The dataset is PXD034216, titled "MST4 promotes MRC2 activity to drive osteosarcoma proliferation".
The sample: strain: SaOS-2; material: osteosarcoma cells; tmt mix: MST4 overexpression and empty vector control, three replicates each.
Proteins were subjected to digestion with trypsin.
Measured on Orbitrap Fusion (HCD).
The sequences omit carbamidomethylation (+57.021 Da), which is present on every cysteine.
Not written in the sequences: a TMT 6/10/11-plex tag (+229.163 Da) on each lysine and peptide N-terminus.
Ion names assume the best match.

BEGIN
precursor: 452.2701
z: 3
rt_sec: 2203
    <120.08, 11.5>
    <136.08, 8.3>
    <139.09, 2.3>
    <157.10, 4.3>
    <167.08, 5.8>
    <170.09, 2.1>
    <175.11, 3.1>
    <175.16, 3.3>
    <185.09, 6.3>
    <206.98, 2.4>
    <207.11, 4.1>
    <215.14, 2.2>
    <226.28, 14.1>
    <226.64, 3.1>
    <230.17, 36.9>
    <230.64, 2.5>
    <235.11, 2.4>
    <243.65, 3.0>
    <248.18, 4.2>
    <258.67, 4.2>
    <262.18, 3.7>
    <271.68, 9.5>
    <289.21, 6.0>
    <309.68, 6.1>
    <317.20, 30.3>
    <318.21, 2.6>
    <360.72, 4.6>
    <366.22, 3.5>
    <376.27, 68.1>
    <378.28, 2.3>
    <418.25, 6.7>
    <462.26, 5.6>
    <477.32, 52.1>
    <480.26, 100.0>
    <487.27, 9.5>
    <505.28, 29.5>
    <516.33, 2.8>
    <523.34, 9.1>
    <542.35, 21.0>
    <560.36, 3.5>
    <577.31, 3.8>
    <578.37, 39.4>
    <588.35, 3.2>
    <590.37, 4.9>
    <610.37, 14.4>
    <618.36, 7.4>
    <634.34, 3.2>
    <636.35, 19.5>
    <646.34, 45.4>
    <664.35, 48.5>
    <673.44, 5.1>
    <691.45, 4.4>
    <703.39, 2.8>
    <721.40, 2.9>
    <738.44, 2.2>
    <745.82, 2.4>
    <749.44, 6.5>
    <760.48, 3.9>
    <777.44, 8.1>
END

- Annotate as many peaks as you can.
  136.08	imm. Y
157.10	PS-CO internal
167.08	PS-H2O internal
185.09	PS internal
215.14	LT internal
230.17	intact tag
289.21	a1
317.20	b1
376.27	y1
462.26	b2-H2O
477.32	y2
480.26	b2
560.36	y3-H2O
577.31	b3
578.37	y3
636.35	a4
646.34	b4-H2O
664.35	b4
673.44	y4-H2O
691.45	y4
749.44	a5
760.48	y5-H2O
777.44	b5

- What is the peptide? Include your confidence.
  SYPSLTTK (0.99)

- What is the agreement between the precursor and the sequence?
  The calculated m/z is 452.2709, so the error is -1.8 ppm.

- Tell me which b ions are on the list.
  b1, b2, b3, b4 and b5.

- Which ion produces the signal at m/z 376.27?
  At m/z 376.27 the ion is y1, which denotes the last residue (K), charge 1+.